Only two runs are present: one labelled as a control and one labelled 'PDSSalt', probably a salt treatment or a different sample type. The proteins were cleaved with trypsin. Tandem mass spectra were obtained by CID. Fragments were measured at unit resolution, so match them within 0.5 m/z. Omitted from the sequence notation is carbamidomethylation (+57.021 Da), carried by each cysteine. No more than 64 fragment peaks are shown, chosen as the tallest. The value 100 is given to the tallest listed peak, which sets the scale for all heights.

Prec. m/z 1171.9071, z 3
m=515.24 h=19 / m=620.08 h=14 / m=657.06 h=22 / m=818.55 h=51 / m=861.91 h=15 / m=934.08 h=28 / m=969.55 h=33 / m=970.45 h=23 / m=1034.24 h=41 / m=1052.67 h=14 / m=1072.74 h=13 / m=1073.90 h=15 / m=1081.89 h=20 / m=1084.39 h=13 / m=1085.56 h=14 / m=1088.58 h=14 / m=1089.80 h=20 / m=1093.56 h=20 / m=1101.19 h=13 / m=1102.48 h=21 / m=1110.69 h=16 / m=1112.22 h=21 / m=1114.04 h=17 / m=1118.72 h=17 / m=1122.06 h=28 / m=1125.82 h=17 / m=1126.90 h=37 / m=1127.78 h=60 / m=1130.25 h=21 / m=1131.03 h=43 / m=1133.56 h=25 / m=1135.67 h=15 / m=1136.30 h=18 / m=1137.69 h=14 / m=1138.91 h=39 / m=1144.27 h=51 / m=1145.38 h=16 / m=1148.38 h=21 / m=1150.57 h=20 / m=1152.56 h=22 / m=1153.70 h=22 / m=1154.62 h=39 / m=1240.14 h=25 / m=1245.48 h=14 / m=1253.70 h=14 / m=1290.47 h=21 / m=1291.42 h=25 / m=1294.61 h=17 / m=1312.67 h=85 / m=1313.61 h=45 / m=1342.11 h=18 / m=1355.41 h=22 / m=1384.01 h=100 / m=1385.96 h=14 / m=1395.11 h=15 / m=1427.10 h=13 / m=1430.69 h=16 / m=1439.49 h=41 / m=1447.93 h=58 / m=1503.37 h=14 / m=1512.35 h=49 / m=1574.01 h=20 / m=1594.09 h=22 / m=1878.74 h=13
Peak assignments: y5 = 515.24; b5 = 620.08; y12++ = 657.06; y15++ = 818.55; y16++ = 861.91; y18++ = 934.08; y19++ = 969.55; y20++ = 1034.24; y10-NH3 = 1085.56; y10 = 1102.48; y21++ = 1126.90; b10 = 1148.38; y23++ = 1240.14; y12-H2O = 1294.61; y12 = 1312.67; y12 13C = 1313.61; y25++ = 1355.41; y26++ = 1384.01; b12-NH3 = 1430.69; y27++ = 1447.93; y28-H2O++ = 1503.37; y28++ = 1512.35; y29++ = 1594.09; b17 = 1878.74
Peptide matches:
  DPDYEQGETLLWEASGSPLIPLSEFSHPSIAK | very high
Error: +0.2 ppm
Bond coverage: 16 of 31
Neutral mass: 3512.699 Da